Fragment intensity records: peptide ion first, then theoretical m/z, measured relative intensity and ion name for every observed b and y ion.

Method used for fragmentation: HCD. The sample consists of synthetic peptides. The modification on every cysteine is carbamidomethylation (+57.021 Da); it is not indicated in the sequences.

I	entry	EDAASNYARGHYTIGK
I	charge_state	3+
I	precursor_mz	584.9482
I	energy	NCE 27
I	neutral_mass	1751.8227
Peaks
147.113	50 (y1),
204.134	100 (y2),
245.077	130 (b2),
316.114	60 (b3),
317.218	40 (y3),
418.266	40 (y4),
466.259	30 (y8++),
501.778	80 (y9++),
581.329	50 (y5),
583.309	160 (y10++),
640.331	290 (y11++),
683.847	1000 (y12++),
719.365	510 (y13++),
754.884	440 (y14++),
775.410	10 (y7),
803.866	40 (b15++),
812.397	140 (y15++)

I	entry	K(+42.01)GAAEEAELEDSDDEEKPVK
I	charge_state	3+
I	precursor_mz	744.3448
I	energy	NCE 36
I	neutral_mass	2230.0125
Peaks
147.113	310 (y1),
228.134	480 (b2),
246.181	120 (y2),
299.171	1000 (b3),
314.650	30 (b6++),
343.234	780 (y3),
350.169	30 (b7++),
370.208	250 (b4),
471.329	380 (y4),
499.251	260 (b5),
523.754	40 (y9++),
581.267	40 (y10++),
600.372	170 (y5),
628.294	380 (b6),
636.783	40 (b12++),
645.788	50 (y11++),
699.331	330 (b7),
702.330	30 (y12++),
729.414	220 (y6),
828.373	540 (b8),
844.441	220 (y7),
941.457	100 (b9),
959.468	220 (y8),
1046.500	380 (y9),
1161.527	590 (y10),
1272.559	180 (b12),
1290.570	380 (y11),
1403.654	230 (y12),
1532.696	50 (y13),
1603.733	30 (y14)

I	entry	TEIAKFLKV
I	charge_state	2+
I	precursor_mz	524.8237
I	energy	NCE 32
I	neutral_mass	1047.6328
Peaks
118.086	60 (y1),
231.098	1000 (b2),
246.181	230 (y2),
317.718	10 (y5++),
344.182	140 (b3),
353.237	20 (y6++),
359.265	60 (y3),
409.779	150 (y7++),
415.219	50 (b4),
466.284	30 (b8++),
474.300	40 (y8++),
506.334	130 (y4),
543.314	30 (b5),
634.429	130 (y5),
690.382	130 (b6),
705.466	420 (y6),
803.466	160 (b7),
818.550	480 (y7),
947.592	40 (y8)

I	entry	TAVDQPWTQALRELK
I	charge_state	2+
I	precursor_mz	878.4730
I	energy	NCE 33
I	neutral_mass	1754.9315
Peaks
147.113	70 (y1),
173.092	390 (b2),
260.197	80 (y2),
272.160	170 (b3),
387.187	190 (b4),
389.239	20 (y3),
515.246	90 (b5),
545.341	90 (y4),
572.827	10 (y9++),
621.354	270 (y10++),
658.425	70 (y5),
685.383	120 (y11++),
729.462	120 (y6),
742.896	90 (y12++),
748.878	30 (b13++),
792.431	110 (y13++),
798.378	20 (b7),
827.949	30 (y14++),
857.520	130 (y7),
958.568	200 (y8),
1098.521	10 (b10),
1144.647	140 (y9),
1241.700	1000 (y10),
1367.707	20 (b12),
1369.759	80 (y11),
1484.786	110 (y12),
1496.749	30 (b13),
1583.854	20 (y13),
1609.833	10 (b14)

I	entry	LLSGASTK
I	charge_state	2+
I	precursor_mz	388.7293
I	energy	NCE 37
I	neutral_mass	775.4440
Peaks
147.113	730 (y1),
227.175	160 (b2),
248.160	540 (y2),
335.193	490 (y3),
371.229	80 (b4),
406.230	140 (y4),
463.251	250 (y5),
550.283	1000 (y6),
663.367	170 (y7)

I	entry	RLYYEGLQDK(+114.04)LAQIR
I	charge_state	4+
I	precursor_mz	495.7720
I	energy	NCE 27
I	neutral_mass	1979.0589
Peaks
175.119	150 (y1),
244.153	80 (y4++),
270.192	100 (b2),
288.203	230 (y2),
363.184	70 (b5++),
391.695	50 (b6++),
400.235	30 (y9+++),
416.262	650 (y3),
421.764	70 (y6++),
433.256	810 (b3),
448.237	60 (b7++),
479.277	110 (y7++),
487.299	1000 (y4),
522.275	100 (b12+++),
543.307	170 (y8++),
596.319	920 (b4),
599.849	140 (y9++),
600.383	420 (y5),
628.359	460 (y10++),
690.849	160 (b10++),
692.881	110 (y11++),
725.362	310 (b5),
747.391	50 (b11++),
774.412	50 (y12++),
782.383	750 (b6),
842.521	70 (y6),
895.467	220 (b7),
957.548	170 (y7),
1023.526	90 (b8),
1085.606	30 (y8),
1138.553	40 (b9)

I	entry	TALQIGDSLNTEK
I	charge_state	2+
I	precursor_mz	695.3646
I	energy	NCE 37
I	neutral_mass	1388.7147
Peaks
147.113	170 (y1),
173.092	1000 (b2),
276.155	90 (y2),
286.176	380 (b3),
377.203	290 (y3),
414.235	210 (b4),
491.246	380 (y4),
527.319	20 (b5),
604.330	140 (y5),
609.322	40 (y11++),
691.362	370 (y6),
806.389	100 (y7),
863.411	820 (y8),
976.495	520 (y9),
1104.553	80 (y10),
1217.637	50 (y11)

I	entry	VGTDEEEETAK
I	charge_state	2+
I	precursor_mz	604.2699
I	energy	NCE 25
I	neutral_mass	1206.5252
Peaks
147.113	170 (y1),
157.097	410 (b2),
218.150	170 (y2),
258.145	280 (b3),
319.198	240 (y3),
373.172	250 (b4),
418.188	10 (y7++),
448.240	180 (y4),
475.701	50 (y8++),
502.214	100 (b5),
526.225	790 (y9++),
554.736	220 (y10++),
577.283	330 (y5),
631.257	50 (b6),
706.325	480 (y6),
760.300	50 (b7),
835.368	580 (y7),
889.342	50 (b8),
950.395	660 (y8),
990.390	40 (b9),
1051.443	480 (y9),
1061.427	40 (b10),
1108.464	1000 (y10)

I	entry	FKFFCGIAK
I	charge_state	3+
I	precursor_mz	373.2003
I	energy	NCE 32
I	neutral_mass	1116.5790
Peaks
147.113	570 (y1),
166.121	10 (y3++),
218.150	1000 (y2),
274.647	20 (y5++),
276.171	310 (b2),
331.234	130 (y3),
388.255	570 (y4),
423.239	340 (b3),
485.763	50 (y8++),
548.286	200 (y5),
570.307	60 (b4),
695.354	150 (y6),
787.360	20 (b6),
842.423	100 (y7)

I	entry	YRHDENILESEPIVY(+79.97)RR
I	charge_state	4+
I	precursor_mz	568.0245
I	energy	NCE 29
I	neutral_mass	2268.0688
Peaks
175.119	10 (y1),
286.632	90 (b4++),
337.163	40 (y4++),
351.154	130 (b5++),
408.175	540 (b6++),
442.231	380 (y6++),
447.890	30 (y10+++),
457.231	10 (b3),
464.717	300 (b7++),
506.752	30 (y7++),
521.259	70 (b8++),
550.268	360 (y8++),
572.258	60 (b4),
574.250	60 (y3),
585.781	50 (b9++),
614.790	400 (y9++),
671.332	1000 (y10++),
673.318	90 (y4),
701.300	60 (b5),
727.874	110 (y11++),
784.895	70 (y12++),
815.343	330 (b6),
883.455	110 (y6),
928.427	130 (b7),
1041.511	10 (b8)

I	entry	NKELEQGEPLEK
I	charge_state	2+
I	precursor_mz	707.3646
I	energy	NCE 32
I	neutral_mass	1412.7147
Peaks
147.113	170 (y1),
243.145	300 (b2),
276.155	190 (y2),
372.188	390 (b3),
389.239	50 (y3),
464.722	10 (b8++),
485.272	140 (b4),
486.292	1000 (y4),
513.249	30 (b9++),
614.314	90 (b5),
615.335	60 (y5),
650.343	170 (y11++),
672.356	260 (y6),
742.373	50 (b6),
799.394	20 (b7),
800.415	190 (y7),
928.437	160 (b8),
929.457	310 (y8),
1025.490	40 (b9),
1042.542	430 (y9),
1138.574	60 (b10),
1171.584	430 (y10),
1267.616	40 (b11)

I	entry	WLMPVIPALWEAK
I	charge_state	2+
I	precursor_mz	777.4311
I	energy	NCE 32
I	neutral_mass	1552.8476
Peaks
147.113	40 (y1),
218.150	90 (y2),
300.171	850 (b2),
347.193	50 (y3),
407.727	30 (y7++),
431.211	60 (b3),
464.269	20 (y8++),
533.272	180 (y4),
562.329	40 (y10++),
627.332	10 (b5),
627.849	10 (y11++),
646.356	100 (y5),
717.393	30 (y6),
814.446	1000 (y7),
927.530	200 (y8),
1026.598	70 (y9),
1123.651	530 (y10),
1254.692	100 (y11),
1367.776	10 (y12)

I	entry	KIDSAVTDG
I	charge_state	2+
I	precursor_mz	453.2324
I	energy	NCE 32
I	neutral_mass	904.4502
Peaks
191.066	1000 (y2),
242.186	80 (b2),
258.145	50 (b5++),
292.114	350 (y3),
307.679	20 (b6++),
357.213	140 (b3),
358.203	70 (b7++),
391.182	10 (y4),
444.245	100 (b4),
515.282	970 (b5),
614.351	680 (b6),
715.398	190 (b7),
830.425	40 (b8)